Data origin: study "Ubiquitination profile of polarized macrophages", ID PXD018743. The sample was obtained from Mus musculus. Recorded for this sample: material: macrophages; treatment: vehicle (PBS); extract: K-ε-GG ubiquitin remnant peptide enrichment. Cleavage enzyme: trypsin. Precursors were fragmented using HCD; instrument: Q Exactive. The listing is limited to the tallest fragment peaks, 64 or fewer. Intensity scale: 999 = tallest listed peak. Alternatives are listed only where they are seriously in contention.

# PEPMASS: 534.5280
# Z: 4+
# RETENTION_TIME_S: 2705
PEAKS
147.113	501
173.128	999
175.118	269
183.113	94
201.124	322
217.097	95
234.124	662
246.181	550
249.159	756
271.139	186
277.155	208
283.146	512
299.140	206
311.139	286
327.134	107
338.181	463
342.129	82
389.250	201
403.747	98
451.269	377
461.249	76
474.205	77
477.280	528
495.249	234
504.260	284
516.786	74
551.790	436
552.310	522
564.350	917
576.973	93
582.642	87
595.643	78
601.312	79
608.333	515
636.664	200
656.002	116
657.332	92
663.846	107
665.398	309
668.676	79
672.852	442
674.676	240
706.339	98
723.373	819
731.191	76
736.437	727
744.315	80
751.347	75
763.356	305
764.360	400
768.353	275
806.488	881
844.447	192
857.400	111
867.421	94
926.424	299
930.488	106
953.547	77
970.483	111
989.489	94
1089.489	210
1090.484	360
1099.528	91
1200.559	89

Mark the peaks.
  147.113 y1 +K
  246.181 y2 +V
  504.260 y4 +EE
  989.489 y8
  495.249 y8++
  551.790 y9++ +L
  608.333 y10++ +L
  672.852 y11++ +E
  723.373 y12++ +T
  844.447 y13++ +K(gg)
  601.312 y14+++ +N
  674.676 y16+++ +YG
  277.155 b2 +IY
  663.846 y11-H2O++
  249.159 a2

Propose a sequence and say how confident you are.
IYGNK(gg)TELLVDRDEEVK, confident

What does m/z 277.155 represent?
m/z 277.155 is labelled b2, which refers to the first 2 residues (IY), charge 1+.